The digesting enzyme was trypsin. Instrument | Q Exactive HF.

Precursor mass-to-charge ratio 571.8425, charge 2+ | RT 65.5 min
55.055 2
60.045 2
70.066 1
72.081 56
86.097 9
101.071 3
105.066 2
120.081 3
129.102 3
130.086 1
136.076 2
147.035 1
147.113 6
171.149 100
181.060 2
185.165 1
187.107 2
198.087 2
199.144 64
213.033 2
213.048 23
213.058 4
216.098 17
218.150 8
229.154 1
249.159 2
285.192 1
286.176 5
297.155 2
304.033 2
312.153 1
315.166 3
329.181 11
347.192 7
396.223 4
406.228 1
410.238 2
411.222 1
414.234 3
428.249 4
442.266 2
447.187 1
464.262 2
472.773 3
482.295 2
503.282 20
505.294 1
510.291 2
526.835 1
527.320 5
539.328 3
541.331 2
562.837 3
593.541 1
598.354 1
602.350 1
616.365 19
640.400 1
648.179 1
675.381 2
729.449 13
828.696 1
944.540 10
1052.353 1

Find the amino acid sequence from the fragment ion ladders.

The 2+ precursor ion, m/z 571.8425, has neutral mass 1141.670 Da.

y ladder, read from the C-terminal end, beginning with water plus a proton (19.018):
y1 147.113: +128.095 = K
y2 218.150: +71.037 = A
y3 347.192: +129.042 = E
y? 503.282: +156.090 = possibly R, or G + V
y? 616.365: +113.083 = L/I
y? 729.449: +113.084 = L/I
y? 944.540: +215.091 = possibly N + T, or Q + S
Gap from the last y ion to MH+: 198.14 = tentatively V + V

Reading from the N-terminal end, the b series starts at a proton (1.007):
b2 199.144: +198.137 = tentatively V + V
b3 286.176: +87.032 = S
b4 414.234: +128.058 = Q
b5 527.320: +113.086 = L/I
b6 640.400: +113.080 = L/I

Together the steps give (198.137 Da)SQLL(156.090 Da)EAK, with each open stretch written as its mass. I and L are not distinguished.

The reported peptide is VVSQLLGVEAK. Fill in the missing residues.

The gap of 198.137 is VV, calculated 198.137.
The gap of 156.090 is GV, calculated 156.090.
Whole peptide: calculated 1141.671 Da, measured 1141.670.

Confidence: confident
Matched peaks:
imm(S)	60.045
imm(V)	72.081
imm(L/I)	86.097
imm(Q)	101.071
y1-H2O	129.102
y1-NH3	130.086
y1	147.113
a2	171.149
VS internal	187.107
SQ-H2O internal	198.087
b2	199.144
SQ internal	216.098
y2	218.150
b3	286.176
VSQ-H2O internal	297.155
VSQ internal	315.166
y3-H2O	329.181
y3	347.192
b4-H2O	396.223
b4	414.234
y4-H2O	428.249
SQLL internal	442.266
y9-NH3^2+	464.262
y9^2+	472.773
y5	503.282
b5-NH3	510.291
b5	527.320
prec-H2O^2+	562.837
y6-H2O	598.354
y6	616.365
b6	640.400
y7	729.449
y9	944.540